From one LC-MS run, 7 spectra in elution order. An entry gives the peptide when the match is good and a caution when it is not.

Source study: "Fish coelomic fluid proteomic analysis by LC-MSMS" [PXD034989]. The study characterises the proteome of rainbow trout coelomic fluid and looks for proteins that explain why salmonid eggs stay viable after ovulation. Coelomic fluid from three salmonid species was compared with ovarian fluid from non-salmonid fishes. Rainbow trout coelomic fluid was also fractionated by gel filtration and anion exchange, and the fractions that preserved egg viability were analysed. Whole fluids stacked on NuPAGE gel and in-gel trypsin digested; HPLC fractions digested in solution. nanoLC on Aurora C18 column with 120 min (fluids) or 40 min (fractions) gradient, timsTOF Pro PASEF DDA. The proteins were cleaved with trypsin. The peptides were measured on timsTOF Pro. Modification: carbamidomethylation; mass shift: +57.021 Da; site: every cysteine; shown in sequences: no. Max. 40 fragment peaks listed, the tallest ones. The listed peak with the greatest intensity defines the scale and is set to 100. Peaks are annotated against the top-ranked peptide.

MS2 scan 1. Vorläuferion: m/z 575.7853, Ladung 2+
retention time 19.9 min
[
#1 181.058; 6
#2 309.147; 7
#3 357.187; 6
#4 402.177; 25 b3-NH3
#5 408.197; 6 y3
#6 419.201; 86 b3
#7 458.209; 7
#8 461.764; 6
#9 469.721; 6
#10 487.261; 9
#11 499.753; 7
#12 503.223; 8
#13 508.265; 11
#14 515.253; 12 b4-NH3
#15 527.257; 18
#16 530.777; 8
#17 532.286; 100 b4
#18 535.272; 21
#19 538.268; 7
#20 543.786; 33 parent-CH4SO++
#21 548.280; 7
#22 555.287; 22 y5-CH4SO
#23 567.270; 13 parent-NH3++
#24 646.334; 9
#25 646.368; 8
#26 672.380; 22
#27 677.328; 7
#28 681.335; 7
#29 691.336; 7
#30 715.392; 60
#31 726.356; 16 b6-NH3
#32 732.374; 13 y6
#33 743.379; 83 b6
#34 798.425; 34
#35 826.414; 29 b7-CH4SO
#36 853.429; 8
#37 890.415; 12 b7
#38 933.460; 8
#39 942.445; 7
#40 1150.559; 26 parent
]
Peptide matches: {"RFDLPNM[+15.9949]NK": "99%"}
Formula: C49H79N15O15S | Error: -3.5 ppm | Matched intensity: 61% | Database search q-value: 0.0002 | Residues whose order the peaks leave open: R1-D3, P5-N6, N8-K9

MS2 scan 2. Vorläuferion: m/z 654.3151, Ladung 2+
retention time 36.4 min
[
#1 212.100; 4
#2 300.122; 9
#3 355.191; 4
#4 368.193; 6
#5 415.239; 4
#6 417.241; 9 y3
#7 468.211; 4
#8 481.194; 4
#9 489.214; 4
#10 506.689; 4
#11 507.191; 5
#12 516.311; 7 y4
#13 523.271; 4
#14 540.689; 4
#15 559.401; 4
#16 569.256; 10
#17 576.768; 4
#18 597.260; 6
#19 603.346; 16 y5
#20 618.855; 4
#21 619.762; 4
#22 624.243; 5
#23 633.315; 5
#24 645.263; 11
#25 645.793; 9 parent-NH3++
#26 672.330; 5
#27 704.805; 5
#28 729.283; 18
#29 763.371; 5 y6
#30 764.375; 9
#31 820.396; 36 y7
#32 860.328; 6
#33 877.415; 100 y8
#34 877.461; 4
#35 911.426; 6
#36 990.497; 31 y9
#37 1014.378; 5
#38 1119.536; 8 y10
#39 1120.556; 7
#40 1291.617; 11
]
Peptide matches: {"STELGGCSVEIR": "99%"}
Formula: C52H90N16O21S | Error: -2.3 ppm | Matched intensity: 54% | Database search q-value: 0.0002 | Residues whose order the peaks leave open: S1-T2, E10-R12

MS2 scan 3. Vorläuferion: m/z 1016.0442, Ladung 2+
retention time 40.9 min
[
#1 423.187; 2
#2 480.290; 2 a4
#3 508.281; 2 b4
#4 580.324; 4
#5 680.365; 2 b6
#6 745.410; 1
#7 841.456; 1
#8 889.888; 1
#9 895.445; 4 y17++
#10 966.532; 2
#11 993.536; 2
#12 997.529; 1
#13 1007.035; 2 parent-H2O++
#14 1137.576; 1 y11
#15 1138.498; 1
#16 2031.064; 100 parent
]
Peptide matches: {"LKHEATTLSSSELSSVVSR": "60%"}

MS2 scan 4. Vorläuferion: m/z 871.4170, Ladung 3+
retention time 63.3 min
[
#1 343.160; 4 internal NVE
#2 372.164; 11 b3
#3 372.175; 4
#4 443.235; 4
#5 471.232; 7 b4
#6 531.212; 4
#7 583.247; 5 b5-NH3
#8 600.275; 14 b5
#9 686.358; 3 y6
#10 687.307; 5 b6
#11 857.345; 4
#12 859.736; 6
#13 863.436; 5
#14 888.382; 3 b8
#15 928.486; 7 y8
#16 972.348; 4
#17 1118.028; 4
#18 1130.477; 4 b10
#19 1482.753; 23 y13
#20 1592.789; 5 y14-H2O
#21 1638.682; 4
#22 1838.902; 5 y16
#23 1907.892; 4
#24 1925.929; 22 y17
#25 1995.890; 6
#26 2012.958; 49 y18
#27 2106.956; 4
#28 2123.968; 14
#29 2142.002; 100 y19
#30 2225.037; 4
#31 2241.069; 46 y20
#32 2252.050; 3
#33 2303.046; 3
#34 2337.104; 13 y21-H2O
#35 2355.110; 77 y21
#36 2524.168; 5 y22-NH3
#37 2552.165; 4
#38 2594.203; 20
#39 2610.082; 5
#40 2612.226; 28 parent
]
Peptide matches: {"AWNVESSNNQPTENLEIGHFPTK": "90%"}
Formula: C114H170N32O39 | Error: -0.4 ppm | Matched intensity: 81% | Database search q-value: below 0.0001 | Residues whose order the peaks leave open: A1-W2, N9-Q10, P11-L15, E16-I17, G18-K23

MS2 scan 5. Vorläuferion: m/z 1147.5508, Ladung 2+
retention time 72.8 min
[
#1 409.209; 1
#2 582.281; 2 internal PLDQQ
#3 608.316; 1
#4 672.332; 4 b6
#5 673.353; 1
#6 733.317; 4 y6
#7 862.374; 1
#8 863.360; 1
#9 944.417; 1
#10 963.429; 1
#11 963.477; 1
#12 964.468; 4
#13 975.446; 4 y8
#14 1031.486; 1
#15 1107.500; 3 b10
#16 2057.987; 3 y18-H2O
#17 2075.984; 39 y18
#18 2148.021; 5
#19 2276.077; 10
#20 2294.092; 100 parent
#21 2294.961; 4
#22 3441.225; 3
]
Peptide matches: {"FAPLDQQYGSIVLEDSQNNR": "90%"}
Formula: C99H152N28O35 | Error: -4.5 ppm | Matched intensity: 81% | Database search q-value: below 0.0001 | Residues whose order the peaks leave open: F1-A2, P3-Q6, Q7-S10, I11-V12, L13-E14, D15-R20

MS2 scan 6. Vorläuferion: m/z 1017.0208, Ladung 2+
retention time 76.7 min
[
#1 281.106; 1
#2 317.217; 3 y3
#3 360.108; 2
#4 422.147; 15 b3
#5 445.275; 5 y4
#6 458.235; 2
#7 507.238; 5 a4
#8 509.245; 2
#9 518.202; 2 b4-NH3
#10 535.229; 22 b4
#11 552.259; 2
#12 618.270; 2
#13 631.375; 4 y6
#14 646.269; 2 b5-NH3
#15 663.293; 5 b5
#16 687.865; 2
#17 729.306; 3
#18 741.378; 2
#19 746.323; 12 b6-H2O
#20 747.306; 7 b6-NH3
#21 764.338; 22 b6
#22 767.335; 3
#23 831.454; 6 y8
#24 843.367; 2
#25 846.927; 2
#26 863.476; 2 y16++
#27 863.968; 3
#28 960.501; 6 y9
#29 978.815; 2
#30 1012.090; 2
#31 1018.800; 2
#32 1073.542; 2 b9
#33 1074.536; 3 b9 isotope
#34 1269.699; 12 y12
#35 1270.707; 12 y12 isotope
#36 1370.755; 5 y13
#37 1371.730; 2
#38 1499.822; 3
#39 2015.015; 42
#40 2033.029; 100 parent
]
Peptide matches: {"CFNIQTPLVEAESVQAVK": "99%"}
Formula: C89H145N23O29S | Error: -1.4 ppm | Matched intensity: 76% | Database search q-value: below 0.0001 | Residues whose order the peaks leave open: C1-F2, P7-V9, A11-E12, S13-V14, A16-K18

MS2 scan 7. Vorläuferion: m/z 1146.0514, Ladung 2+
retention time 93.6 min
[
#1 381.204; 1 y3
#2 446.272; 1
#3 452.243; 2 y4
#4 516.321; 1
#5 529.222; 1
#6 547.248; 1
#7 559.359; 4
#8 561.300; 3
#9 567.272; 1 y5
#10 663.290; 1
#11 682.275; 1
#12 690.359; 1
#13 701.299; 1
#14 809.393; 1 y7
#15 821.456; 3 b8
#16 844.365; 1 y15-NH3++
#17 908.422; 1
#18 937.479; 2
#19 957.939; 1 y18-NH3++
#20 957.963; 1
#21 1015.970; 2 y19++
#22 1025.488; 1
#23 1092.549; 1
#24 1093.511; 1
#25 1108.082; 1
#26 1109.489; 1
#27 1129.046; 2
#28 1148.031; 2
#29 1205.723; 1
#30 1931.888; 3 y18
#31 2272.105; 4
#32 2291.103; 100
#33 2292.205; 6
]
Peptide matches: {"LFVGGLSFDTTEQSLEDAFSK": "90%"}
Formula: C103H155N23O36 | Error: -5.3 ppm | Matched intensity: 10% | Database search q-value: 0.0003 | Residues whose order the peaks leave open: L1-F2, G4-F8, D9-S14, L15-E16, F19-K21